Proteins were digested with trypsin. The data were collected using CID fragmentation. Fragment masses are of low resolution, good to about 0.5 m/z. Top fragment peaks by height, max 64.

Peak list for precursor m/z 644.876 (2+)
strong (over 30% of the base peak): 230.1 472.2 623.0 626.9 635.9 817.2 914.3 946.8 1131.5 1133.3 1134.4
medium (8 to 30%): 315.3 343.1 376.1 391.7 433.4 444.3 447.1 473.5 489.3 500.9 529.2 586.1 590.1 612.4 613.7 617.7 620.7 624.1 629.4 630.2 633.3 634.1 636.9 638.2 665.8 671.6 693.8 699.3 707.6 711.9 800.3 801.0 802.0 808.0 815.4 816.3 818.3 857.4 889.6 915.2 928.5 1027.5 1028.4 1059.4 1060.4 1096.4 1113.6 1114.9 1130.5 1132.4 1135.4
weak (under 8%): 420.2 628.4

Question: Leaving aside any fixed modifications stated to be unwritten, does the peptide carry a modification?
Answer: Affirmative: a TMT 6/10/11-plex tag on the N-terminus.

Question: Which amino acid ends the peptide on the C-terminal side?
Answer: Arginine, i.e. R.

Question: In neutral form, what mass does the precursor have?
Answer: By the relation M = (m/z − 1.00728) × 2, M is 1287.737 Da.

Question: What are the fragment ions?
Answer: 489.3 y5, 590.1 y6, 817.2 y9, 343.1 b1, 472.2 b2, 529.2 b3, 586.1 b4, 699.3 b5, 800.3 b6, 857.4 b7, 914.3 b8, 1027.5 b9, 315.3 a1, 444.3 a2, 635.9 prec-H2O^2, 818.3 y9 M+1, 915.2 b8 M+1, 1028.4 b9 M+1

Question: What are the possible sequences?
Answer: [+229.1629]-LEGGLTGGLSR (0.99)